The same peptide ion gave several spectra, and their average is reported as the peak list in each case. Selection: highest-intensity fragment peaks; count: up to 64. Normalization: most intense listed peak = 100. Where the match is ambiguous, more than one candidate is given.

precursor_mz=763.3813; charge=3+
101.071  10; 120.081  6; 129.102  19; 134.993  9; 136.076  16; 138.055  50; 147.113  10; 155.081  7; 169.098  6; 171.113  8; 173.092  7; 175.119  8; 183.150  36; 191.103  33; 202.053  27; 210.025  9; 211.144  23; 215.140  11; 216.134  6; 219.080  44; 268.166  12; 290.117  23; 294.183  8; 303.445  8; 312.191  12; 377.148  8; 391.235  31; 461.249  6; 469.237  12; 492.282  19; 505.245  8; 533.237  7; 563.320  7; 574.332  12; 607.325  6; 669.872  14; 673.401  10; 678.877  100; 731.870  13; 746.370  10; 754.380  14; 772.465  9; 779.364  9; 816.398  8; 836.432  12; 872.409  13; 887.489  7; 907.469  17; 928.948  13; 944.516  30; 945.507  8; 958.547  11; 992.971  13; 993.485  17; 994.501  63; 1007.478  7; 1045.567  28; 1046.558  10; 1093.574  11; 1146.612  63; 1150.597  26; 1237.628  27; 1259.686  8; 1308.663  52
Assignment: SKAEAESLYQSKYEELQITA (prob. 90%)
PTMs: none
Ion assignments: y2 191.103 | b2 216.134 | b8 816.398 | b15^2+ 872.409 | b16^2+ 928.948 | b17^2+ 992.971 | y2-H2O 173.092 | b5-H2O 469.237 | imm(Q) 101.071 | imm(Y) 136.076 | b17^2+ isotope 993.485

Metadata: Sample species: Escherichia coli. Ion dissociation was performed by HCD.